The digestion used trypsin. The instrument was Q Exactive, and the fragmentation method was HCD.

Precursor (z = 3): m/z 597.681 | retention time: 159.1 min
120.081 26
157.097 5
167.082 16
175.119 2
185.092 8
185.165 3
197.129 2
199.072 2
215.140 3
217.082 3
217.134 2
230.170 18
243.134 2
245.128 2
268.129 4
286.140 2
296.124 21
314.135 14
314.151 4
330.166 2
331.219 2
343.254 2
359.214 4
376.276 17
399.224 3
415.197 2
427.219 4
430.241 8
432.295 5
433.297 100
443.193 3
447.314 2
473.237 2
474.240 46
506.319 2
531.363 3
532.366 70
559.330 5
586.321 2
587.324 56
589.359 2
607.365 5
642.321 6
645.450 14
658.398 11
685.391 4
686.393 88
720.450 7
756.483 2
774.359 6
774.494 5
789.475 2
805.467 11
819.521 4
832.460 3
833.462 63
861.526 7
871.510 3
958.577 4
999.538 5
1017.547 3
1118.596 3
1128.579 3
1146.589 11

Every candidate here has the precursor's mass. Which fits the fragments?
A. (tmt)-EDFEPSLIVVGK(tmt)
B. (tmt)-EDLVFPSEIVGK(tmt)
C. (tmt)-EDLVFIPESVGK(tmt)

B
Counting the matched b and y ions gives 5 for A, 14 for B and 9 for C.

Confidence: secure, 99%
What each peak is: imm. F at 120.081 | internal-VG at 157.097 | internal-PS-H2O at 167.082 | internal-PS at 185.092 | internal-SE-H2O at 199.072 | internal-EI-CO at 215.140 | internal-SE at 217.082 | internal-FP-CO at 217.134 | cleaved tag at 230.170 | internal-EI at 243.134 | internal-FP at 245.128 | internal-PSE-H2O at 296.124 | internal-PSE at 314.135 | internal-SEI at 330.166 | a1 at 331.219 | b1 at 359.214 | y1 at 376.276 | internal-EIVG at 399.224 | internal-PSEI at 427.219 | y2 at 433.297 | b2 at 474.240 | y3 at 532.366 | a3 at 559.330 | b3 at 587.324 | y4 at 645.450 | a4 at 658.398 | b4 at 686.393 | y5-H2O at 756.483 | y5 at 774.494 | a5 at 805.467 | b5 at 833.462 | y6 at 861.526 | y7 at 958.577 | b7-H2O at 999.538 | b7 at 1017.547 | a8 at 1118.596 | b8-H2O at 1128.579 | b8 at 1146.589